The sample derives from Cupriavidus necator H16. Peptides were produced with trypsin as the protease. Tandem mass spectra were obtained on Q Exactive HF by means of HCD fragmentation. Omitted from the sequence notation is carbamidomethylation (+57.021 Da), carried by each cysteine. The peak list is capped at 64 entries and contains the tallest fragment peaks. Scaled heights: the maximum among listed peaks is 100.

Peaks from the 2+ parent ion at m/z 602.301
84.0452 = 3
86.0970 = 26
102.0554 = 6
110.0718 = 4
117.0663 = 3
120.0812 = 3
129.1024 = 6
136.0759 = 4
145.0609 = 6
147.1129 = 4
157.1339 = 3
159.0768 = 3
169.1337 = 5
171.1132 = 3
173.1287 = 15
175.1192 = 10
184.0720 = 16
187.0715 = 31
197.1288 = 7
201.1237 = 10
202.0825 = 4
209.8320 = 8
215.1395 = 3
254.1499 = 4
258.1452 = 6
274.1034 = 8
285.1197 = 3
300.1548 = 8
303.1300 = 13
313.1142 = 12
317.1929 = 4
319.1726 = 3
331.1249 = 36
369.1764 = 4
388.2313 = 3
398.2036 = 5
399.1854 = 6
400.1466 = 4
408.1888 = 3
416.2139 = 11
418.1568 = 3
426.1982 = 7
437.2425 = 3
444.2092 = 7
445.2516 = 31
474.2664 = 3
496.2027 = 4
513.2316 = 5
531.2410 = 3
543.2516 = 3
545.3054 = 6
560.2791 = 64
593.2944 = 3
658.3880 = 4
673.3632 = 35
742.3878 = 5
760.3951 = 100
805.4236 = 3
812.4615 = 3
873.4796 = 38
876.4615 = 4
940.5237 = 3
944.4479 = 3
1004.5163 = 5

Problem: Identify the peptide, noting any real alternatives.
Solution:
  SAEVGTVDQAAR: confident

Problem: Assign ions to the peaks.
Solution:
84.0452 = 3 immonium E-H2O
86.0970 = 26 none
102.0554 = 6 immonium E
110.0718 = 4 none
117.0663 = 3 none
120.0812 = 3 none
129.1024 = 6 none
136.0759 = 4 none
145.0609 = 6 none
147.1129 = 4 none
157.1339 = 3 none
159.0768 = 3 b2
169.1337 = 5 none
171.1132 = 3 none
173.1287 = 15 none
175.1192 = 10 y1
184.0720 = 16 none
187.0715 = 31 none
197.1288 = 7 none
201.1237 = 10 none
202.0825 = 4 none
209.8320 = 8 none
215.1395 = 3 none
254.1499 = 4 none
258.1452 = 6 none
274.1034 = 8 none
285.1197 = 3 none
300.1548 = 8 internal AEV
303.1300 = 13 none
313.1142 = 12 none
317.1929 = 4 y3
319.1726 = 3 none
331.1249 = 36 none
369.1764 = 4 b4-H2O
388.2313 = 3 none
398.2036 = 5 none
399.1854 = 6 none
400.1466 = 4 none
408.1888 = 3 none
416.2139 = 11 a5
418.1568 = 3 none
426.1982 = 7 b5-H2O
437.2425 = 3 none
444.2092 = 7 b5
445.2516 = 31 y4
474.2664 = 3 none
496.2027 = 4 none
513.2316 = 5 none
531.2410 = 3 none
543.2516 = 3 y5-NH3
545.3054 = 6 none
560.2791 = 64 y5
593.2944 = 3 precursor-H2O++
658.3880 = 4 none
673.3632 = 35 none
742.3878 = 5 y7-H2O
760.3951 = 100 y7
805.4236 = 3 none
812.4615 = 3 none
873.4796 = 38 none
876.4615 = 4 none
940.5237 = 3 none
944.4479 = 3 none
1004.5163 = 5 none
Probable second peptide in the scan: SLGAAM(ox)IAAGQAK, 2+, precursor 602.82. Ions: y1 147.1129, b2 201.1237, b3 258.1452, y5 474.2664, y6 545.3054, y7 658.3880, y8 805.4236, y9 876.4615, y11 1004.5163